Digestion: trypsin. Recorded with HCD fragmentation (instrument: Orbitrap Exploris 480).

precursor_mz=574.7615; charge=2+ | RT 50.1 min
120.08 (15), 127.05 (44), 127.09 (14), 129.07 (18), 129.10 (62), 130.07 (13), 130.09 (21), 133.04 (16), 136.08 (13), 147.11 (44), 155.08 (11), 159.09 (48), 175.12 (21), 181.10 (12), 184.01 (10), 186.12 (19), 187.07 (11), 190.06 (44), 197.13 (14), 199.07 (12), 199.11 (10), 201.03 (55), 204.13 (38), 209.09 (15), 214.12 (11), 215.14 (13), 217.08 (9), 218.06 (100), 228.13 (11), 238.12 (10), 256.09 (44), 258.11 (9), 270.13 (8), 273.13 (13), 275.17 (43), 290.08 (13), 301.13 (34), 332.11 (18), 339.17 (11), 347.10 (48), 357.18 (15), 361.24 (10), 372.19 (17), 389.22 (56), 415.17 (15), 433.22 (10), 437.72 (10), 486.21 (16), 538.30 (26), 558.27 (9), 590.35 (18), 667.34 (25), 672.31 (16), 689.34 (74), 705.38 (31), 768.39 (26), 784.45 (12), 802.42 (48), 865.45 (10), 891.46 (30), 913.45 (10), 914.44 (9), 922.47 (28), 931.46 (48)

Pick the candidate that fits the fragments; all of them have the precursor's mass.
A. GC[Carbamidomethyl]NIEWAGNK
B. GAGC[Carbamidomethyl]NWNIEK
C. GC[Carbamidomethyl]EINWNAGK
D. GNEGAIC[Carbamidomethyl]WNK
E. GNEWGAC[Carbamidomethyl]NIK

Pick C, GC[Carbamidomethyl]EINWNAGK. Matched b and y ions by option: 5 for A, 2 for B, 9 for C, 1 for D and 1 for E.

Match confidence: high
Matched peaks: 147.11 [y1+], 204.13 [y2+], 275.17 [y3+], 389.22 [y4+], 689.34 [y6+], 802.42 [y7+], 931.46 [y8+], 218.06 [b2+], 347.10 [b3+], 129.10 [y1-H2O+], 130.09 [y1-NH3+], 186.12 [y2-H2O+], 372.19 [y4-NH3+], 558.27 [y5-NH3+], 672.31 [y6-NH3+], 913.45 [y8-H2O+], 914.44 [y8-NH3+], 190.06 [a2+], 228.13 [internal IN], 273.13 [internal NW-CO], 290.08 [internal C[Carbamidomethyl]E], 301.13 [internal NW], 339.17 [internal EIN-H2O], 357.18 [internal EIN], 415.17 [internal NWN], 486.21 [internal NWNA], 133.04 [immonium C(cam)], 159.09 [immonium W]
Likely also present: AGEWDTQTIK, charge 2, m/z 574.78; its peaks: 129.07 [b2+], 258.11 [b3+], 590.35 [y5+], 705.38 [y6+], 891.46 [y7+]